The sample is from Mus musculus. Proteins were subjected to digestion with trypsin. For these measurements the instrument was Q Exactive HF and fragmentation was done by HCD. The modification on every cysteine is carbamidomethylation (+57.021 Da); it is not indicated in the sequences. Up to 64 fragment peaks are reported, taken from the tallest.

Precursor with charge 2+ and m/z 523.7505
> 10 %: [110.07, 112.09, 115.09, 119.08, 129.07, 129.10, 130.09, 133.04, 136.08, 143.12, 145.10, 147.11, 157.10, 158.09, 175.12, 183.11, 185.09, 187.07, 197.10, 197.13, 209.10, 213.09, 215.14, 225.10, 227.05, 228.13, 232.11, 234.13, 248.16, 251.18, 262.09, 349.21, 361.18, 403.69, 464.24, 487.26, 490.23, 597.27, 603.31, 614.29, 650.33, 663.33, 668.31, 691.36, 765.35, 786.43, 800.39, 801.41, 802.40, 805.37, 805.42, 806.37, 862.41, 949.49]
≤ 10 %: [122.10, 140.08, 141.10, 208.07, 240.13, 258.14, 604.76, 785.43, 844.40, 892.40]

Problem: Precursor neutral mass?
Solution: (m/z − 1.00728) × 2 = 1045.486 Da.

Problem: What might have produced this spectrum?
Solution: SPPDYSAGPR (secure)

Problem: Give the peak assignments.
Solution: 175.12 [y1] | 487.26 [y5] | 650.33 [y6] | 765.35 [y7] | 862.41 [y8] | 185.09 [b2] | 158.09 [y1-NH3] | 844.40 [y8-H2O] | 157.10 [a2] | 112.09 [R-NH3 immonium] | 136.08 [Y immonium]

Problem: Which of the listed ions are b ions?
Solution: b2.

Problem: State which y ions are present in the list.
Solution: y1, y5, y6, y7 and y8.